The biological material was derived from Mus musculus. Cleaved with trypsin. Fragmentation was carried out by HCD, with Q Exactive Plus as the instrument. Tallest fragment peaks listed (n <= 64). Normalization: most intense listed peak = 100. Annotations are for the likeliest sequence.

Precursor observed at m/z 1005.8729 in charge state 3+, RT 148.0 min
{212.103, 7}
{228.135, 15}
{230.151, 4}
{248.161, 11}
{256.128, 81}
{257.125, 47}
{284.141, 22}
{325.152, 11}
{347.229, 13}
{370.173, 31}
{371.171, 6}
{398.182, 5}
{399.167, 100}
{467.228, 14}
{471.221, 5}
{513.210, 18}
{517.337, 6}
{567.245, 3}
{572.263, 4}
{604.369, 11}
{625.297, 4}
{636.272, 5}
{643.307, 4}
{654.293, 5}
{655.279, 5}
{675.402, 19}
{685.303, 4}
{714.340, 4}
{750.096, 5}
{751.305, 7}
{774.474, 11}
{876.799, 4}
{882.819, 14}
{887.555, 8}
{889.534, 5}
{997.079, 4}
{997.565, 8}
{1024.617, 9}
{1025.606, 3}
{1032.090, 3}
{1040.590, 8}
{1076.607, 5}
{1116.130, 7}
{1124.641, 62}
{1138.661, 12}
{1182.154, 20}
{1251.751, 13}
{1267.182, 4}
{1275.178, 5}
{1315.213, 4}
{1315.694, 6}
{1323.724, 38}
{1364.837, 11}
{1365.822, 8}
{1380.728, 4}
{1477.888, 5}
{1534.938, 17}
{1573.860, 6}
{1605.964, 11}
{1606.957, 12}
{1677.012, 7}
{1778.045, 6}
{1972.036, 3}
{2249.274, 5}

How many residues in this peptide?
Number of residues: 30.

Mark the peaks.
y2 at 248.16 | y3 at 347.23 | y5 at 517.34 | y6 at 604.37 | y7 at 675.40 | y8 at 774.47 | y9 at 887.56 | y10 at 1024.62 | y11 at 1138.66 | y12 at 1251.75 | y13 at 1364.84 | y15 at 1534.94 | y16 at 1605.96 | y17 at 1677.01 | y18 at 1778.05 | y18²⁺ at 889.53 | y20²⁺ at 997.08 | y21²⁺ at 1040.59 | y23²⁺ at 1124.64 | y24²⁺ at 1182.15 | y25²⁺ at 1275.18 | y26²⁺ at 1323.72 | y27²⁺ at 1380.73 | b3 at 256.13 | b4 at 370.17 | b5 at 467.23 | y2-H2O at 230.15 | y21-NH3²⁺ at 1032.09 | y23-NH3²⁺ at 1116.13 | y26-NH3²⁺ at 1315.21 | b6-NH3 at 636.27 | b7-NH3 at 751.31 | a3 at 228.14 | internal NP at 212.10 | internal AAN at 257.13 | internal PW at 284.14 | internal NPW at 398.18 | internal PWD at 399.17 | internal PASSQ at 471.22 | internal NPWD at 513.21 | internal PWDPAS at 654.29 | y16 13C at 1606.96

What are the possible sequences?
[Acetyl]-AAANPWDPASSQTAAGLLLNHLVASGIVTK 99%

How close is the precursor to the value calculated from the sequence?
The calculated value is m/z 1005.8681, and the resulting error is +4.8 ppm.

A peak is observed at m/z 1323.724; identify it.
For m/z 1323.724, the assignment is y26²⁺: the last 26 residues (PWDPASSQTAAGLLLNHLVASGIVTK), charge 2+.

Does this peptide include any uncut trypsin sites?
It has none.

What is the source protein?
HAUS augmin-like complex subunit 2 (Haus2, Q9CQS9), residues 2 to 31.